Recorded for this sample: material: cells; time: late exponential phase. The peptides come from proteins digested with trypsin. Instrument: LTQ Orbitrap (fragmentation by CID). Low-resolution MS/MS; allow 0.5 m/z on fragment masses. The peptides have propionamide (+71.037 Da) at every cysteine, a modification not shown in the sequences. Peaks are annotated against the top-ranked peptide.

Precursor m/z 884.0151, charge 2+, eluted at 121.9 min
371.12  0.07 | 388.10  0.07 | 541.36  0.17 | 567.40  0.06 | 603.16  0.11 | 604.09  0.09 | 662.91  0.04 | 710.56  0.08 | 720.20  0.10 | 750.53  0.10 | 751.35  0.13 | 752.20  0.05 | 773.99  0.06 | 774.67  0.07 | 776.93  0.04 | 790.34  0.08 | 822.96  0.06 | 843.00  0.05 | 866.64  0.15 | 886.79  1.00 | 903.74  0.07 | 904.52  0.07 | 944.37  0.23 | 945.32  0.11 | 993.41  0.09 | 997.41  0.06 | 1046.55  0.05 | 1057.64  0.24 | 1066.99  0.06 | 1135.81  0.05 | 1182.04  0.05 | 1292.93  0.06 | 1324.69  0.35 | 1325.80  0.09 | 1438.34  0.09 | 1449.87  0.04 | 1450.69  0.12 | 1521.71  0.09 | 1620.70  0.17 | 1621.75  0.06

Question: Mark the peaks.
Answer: 388.10: y4 | 944.37: y10 | 1057.64: y11 +L | 1324.69: y14 +PAV | 662.91: y14^2 | 993.41: b10 | 1450.69: b15 | 1521.71: b16 +A | 1620.70: b17 +V | 371.12: y4-17 | 710.56: y15-18^2 or b7 | 945.32: y10 M+1 | 1325.80: y14 M+1 | 1621.75: b17 M+1

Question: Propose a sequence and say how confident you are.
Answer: SLEIPAVLGLGDITAAVK
Match probability: 0.99

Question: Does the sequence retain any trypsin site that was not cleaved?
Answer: The peptide contains none.

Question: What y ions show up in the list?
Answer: y4, y10, y11 and y14.